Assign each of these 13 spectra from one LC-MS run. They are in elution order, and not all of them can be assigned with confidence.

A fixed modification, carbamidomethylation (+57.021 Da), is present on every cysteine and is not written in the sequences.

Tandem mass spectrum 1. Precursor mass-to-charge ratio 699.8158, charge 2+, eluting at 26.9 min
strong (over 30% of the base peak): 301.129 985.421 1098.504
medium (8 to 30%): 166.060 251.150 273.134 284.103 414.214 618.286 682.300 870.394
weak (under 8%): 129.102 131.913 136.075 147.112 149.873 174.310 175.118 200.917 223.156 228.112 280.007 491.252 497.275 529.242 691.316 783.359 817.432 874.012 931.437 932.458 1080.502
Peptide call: YHLDSYEQSTR
Match confidence: 99%
Alternatives: -
Peak identities: [(136.075, "Y immonium"), (175.118, "y1"), (223.156, "internal HL-CO"), (251.150, "internal HL"), (273.134, "a2"), (301.129, "b2"), (414.214, "b3"), (491.252, "y4"), (529.242, "b4"), (618.286, "y10²⁺"), (783.359, "y6"), (870.394, "y7"), (985.421, "y8"), (1080.502, "y9-H2O"), (1098.504, "y9")]

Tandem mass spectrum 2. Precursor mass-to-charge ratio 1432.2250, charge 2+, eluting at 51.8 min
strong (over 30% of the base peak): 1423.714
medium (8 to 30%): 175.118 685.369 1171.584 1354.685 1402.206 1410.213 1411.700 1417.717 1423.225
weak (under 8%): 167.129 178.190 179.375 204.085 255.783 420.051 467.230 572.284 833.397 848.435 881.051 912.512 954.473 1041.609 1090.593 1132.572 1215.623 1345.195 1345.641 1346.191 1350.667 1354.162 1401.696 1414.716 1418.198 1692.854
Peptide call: LGYTHLYSSTQVSVRPLQHTQYER
Match confidence: 90%
Alternatives: -
Peak identities: [(175.118, "y1"), (467.230, "y3"), (572.284, "b5"), (685.369, "b6"), (833.397, "y6"), (848.435, "b7"), (1171.584, "y9"), (1345.195, "b23²⁺"), (1350.667, "b12"), (1423.225, "precursor-H2O²⁺"), (1423.714, "precursor-NH3²⁺"), (1692.854, "b15")]

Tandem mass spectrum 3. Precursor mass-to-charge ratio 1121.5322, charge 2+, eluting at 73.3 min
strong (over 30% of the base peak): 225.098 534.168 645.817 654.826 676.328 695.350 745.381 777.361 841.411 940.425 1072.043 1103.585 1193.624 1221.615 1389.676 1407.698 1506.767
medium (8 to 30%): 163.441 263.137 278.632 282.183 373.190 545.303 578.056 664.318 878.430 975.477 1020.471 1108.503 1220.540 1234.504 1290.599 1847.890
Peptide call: HSASVGHTYPAISVVSTDDDLA
Match confidence: 90%
Alternatives: -
Peak identities: [(225.098, "b2"), (282.183, "internal PAI"), (645.817, "b13-H2O²⁺"), (654.826, "b13²⁺"), (676.328, "b7"), (695.350, "b14-H2O²⁺"), (777.361, "b8"), (940.425, "b9"), (1020.471, "b20²⁺"), (1108.503, "b11"), (1221.615, "b12"), (1290.599, "b13-H2O"), (1389.676, "b14-H2O"), (1407.698, "b14"), (1506.767, "b15")]

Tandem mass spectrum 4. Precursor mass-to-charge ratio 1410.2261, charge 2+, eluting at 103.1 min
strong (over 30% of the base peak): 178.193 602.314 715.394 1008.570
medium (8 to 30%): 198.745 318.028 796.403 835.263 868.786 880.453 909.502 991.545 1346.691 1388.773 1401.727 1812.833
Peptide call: KHVASCLLVSDTSTELSYILPSEAAK
Match confidence: 60%
Alternatives: -
Peak identities: [(602.314, "y6"), (715.394, "y7"), (796.403, "b7"), (909.502, "b8"), (991.545, "y9"), (1008.570, "b9"), (1401.727, "precursor-NH3²⁺")]

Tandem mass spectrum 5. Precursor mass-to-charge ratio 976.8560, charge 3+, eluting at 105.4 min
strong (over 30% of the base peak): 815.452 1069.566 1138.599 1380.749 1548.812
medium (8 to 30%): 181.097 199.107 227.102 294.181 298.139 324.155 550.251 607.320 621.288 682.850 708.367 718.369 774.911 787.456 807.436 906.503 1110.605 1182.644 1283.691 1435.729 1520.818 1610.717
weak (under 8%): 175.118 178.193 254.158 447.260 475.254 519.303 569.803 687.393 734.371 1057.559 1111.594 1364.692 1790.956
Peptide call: RPPPAPAQPPEPEALPTIYVVTPTYAR
Match confidence: 99%
Alternatives: -
Peak identities: [(175.118, "y1"), (181.097, "internal PT-H2O"), (199.107, "internal PT"), (227.102, "internal PE"), (254.158, "b2"), (298.139, "internal PEA"), (324.155, "internal PPE"), (475.254, "internal PTIY"), (519.303, "b5"), (550.251, "internal PPEPE"), (569.803, "b11²⁺"), (607.320, "y5"), (621.288, "internal PPEPEA"), (682.850, "b13²⁺"), (687.393, "b7"), (708.367, "y6"), (718.369, "b14²⁺"), (774.911, "b15²⁺"), (787.456, "a8"), (807.436, "y7"), (815.452, "b8"), (906.503, "y8"), (1057.559, "y19²⁺"), (1069.566, "y9"), (1110.605, "a11"), (1138.599, "b11"), (1182.644, "y10"), (1283.691, "y11"), (1364.692, "b13"), (1380.749, "y12"), (1435.729, "b14"), (1520.818, "a15"), (1548.812, "b15"), (1790.956, "y16")]

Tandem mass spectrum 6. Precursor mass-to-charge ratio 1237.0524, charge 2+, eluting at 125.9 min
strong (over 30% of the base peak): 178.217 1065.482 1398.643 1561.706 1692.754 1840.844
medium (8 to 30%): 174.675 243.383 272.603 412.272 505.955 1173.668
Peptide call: SFEGNVFMYYGLSNFYQNHR
Match confidence: 60%
Alternatives: -
Peak identities: [(1065.482, "y8"), (1398.643, "y11"), (1561.706, "y12"), (1692.754, "y13")]

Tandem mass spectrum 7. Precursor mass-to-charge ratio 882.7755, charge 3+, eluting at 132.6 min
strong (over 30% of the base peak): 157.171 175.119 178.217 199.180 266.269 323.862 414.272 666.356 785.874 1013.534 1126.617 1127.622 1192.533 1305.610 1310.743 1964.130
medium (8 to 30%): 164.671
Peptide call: NYHATTEFLDISQLSFIHDLGPK
Match confidence: 90%
Alternatives: -
Peak identities: [(414.272, "y4"), (666.356, "y6"), (1013.534, "y9"), (1126.617, "y10"), (1127.622, "y10 M+1"), (1192.533, "b10"), (1305.610, "b11")]

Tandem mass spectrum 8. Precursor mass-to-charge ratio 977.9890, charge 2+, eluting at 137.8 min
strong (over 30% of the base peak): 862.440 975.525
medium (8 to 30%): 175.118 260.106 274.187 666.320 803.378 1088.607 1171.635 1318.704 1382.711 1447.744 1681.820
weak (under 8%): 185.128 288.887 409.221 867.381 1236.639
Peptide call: LAMQEFM(ox)ILPVGAESFR
Match confidence: 98%
Alternatives: -
Peak identities: [(175.118, "y1"), (185.128, "b2"), (260.106, "internal MQ"), (409.221, "y3"), (666.320, "y6"), (803.378, "b7-CH4SO"), (862.440, "y8"), (867.381, "b7"), (975.525, "y9"), (1088.607, "y10"), (1382.711, "y12")]

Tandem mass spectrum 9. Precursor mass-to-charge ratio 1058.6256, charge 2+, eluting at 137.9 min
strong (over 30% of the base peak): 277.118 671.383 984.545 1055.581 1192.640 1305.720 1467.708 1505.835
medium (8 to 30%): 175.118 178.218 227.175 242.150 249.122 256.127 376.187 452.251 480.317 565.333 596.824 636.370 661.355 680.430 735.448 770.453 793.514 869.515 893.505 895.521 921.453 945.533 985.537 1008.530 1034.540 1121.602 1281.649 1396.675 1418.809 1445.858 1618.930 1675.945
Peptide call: LLTLGLSLLHADVVPNATIR
Match confidence: 99%
Alternatives: -
Peak identities: [(175.118, "y1"), (227.175, "b2"), (480.317, "b5-H2O"), (596.824, "y11²⁺"), (671.383, "y6"), (680.430, "b7-H2O"), (770.453, "y7"), (793.514, "b8-H2O"), (869.515, "y8"), (945.533, "y18²⁺"), (984.545, "y9"), (1055.581, "y10"), (1192.640, "y11"), (1305.720, "y12"), (1418.809, "y13"), (1445.858, "b14"), (1505.835, "y14"), (1618.930, "y15"), (1675.945, "y16")]

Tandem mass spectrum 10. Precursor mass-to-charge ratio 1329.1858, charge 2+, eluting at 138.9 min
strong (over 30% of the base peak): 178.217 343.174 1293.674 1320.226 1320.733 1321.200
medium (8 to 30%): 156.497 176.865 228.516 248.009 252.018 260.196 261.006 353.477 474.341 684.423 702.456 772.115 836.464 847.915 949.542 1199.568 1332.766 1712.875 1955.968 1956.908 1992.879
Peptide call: RGEPPLSVLTQDSMTVEDVETLIK
Match confidence: 90%
Alternatives: -
Peak identities: [(260.196, "y2"), (343.174, "b3"), (684.423, "y6-H2O"), (836.464, "b8"), (847.915, "b16-NH3²⁺"), (949.542, "b9"), (1293.674, "b12"), (1955.968, "b18")]

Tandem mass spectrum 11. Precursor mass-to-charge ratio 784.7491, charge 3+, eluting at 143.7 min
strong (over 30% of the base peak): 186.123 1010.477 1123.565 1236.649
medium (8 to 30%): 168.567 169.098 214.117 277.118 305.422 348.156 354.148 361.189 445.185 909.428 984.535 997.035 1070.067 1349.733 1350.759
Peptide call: NVFEALSELIILTASHCLHGK
Match confidence: 90%
Alternatives: -
Peak identities: [(186.123, "a2"), (214.117, "b2"), (277.118, "internal FE"), (348.156, "internal FEA"), (361.189, "b3"), (909.428, "y8"), (1010.477, "y9"), (1070.067, "y19²⁺"), (1123.565, "y10"), (1236.649, "y11"), (1349.733, "y12")]

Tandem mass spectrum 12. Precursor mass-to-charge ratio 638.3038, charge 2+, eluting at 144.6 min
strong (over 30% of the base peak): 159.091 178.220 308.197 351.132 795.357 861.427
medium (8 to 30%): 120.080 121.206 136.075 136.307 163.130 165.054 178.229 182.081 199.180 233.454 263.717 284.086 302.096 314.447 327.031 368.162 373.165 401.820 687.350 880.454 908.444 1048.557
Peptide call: YFGTNSVICSK
Match confidence: 60%
Alternatives: -
Peak identities: [(120.080, "F immonium"), (136.075, "Y immonium"), (368.162, "b3"), (908.444, "y8")]

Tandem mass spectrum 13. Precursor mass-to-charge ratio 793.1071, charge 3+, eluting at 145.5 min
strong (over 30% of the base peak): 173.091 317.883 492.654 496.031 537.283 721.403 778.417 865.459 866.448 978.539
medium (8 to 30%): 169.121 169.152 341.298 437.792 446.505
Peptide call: TALPAAELGLYSLVLSGALAYAGR
Match confidence: 90%
Alternatives: -
Peak identities: [(173.091, "b2"), (537.283, "y5"), (721.403, "y7"), (778.417, "y8"), (865.459, "y9"), (978.539, "y10")]

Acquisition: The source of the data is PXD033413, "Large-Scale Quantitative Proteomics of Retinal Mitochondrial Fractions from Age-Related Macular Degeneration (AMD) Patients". Sample origin: Homo sapiens. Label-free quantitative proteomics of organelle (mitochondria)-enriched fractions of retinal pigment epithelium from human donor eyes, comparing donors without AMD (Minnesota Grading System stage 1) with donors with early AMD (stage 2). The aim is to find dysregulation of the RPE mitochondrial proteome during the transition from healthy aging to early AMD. Recorded for this sample: material: retinal pigment epithelium, organelle-enriched fraction; clinical group: early AMD (Minnesota Grading System stage 2). The digest was prepared with trypsin. Which instrument? Orbitrap Fusion Lumos.